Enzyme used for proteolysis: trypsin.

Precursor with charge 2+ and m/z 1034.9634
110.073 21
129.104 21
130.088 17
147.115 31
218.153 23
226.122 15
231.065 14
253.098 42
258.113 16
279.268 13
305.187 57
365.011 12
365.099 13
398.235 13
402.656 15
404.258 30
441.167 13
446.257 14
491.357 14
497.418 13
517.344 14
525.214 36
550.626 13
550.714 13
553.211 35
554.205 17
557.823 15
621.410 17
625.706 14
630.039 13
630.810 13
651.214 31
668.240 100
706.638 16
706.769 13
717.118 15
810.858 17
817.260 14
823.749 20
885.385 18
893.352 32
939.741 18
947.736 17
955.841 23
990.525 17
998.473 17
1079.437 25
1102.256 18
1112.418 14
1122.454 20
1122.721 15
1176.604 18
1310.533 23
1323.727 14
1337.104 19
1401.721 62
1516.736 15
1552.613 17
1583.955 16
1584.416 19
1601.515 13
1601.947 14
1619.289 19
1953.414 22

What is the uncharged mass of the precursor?
2067.912 Da, where the mass equals 2 times (m/z − 1.00728).

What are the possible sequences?
DDANHDPQWSEEQIVSAK
Certainty: 99%

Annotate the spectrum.
* 668.24 = b6
* 1401.72 = y12
* 305.19 = y3
* 525.21 = a5
* 553.21 = b5
* 893.35 = b8
* 147.12 = y1
* 651.21 = b6-NH3
* 404.26 = y4
* 1079.44 = b9
* 218.15 = y2
* 129.10 = y1-H2O
* 110.07 = Imm-H
* 1176.60 = y10
* 990.53 = y9
* 1552.61 = b13
* 130.09 = y1-NH3
* 1516.74 = y13
* 231.07 = b2
* 517.34 = y5

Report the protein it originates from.
Bifunctional phosphoribosylaminoimidazole carboxylase/phosphoribosylaminoimidazole succinocarboxamide synthetase (Paics, Q9I7S8), residues 137 to 154.